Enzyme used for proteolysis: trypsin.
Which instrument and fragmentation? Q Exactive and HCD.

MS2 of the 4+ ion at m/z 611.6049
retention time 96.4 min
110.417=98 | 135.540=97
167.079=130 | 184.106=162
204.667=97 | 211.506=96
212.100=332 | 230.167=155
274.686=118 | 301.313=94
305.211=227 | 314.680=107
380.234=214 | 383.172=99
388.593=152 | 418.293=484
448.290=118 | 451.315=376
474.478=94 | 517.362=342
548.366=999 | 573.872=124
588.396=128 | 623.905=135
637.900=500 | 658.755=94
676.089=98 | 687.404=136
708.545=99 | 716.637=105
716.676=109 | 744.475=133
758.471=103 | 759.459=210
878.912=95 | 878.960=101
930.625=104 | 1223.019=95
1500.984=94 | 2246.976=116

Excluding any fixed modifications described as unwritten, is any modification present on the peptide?
Yes. On the peptide: a TMTpro tag on the N-terminus, a TMTpro tag on K5, phosphorylation on S6 and a TMTpro tag on K14.

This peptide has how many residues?
A total of 14 residues.

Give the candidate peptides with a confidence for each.
1) (+304.21)-LVAGK(+304.21)S(+79.97)QIQAPNPK(+304.21)	0.99

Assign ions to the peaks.
184.106: int(PN-CO)
212.100: int(PN)
274.686: y_2^2
305.211: cleaved tag
380.234: y_4^2
418.293: b_1
451.315: y_1
517.362: b_2
548.366: y_2
573.872: b_6-H3PO4^2
588.396: b_3
637.900: b_7-H3PO4^2
758.471: b_9-H3PO4^2
759.459: y_4

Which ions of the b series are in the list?
b1, b2 and b3.

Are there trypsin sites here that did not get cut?
1 (after K5).

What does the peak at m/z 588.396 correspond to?
The ion b_3 accounts for m/z 588.396: the first 3 residues (LVA), charge 1+.

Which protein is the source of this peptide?
Semenogelin-1 (SEMG1, P04279), residues 381 to 394.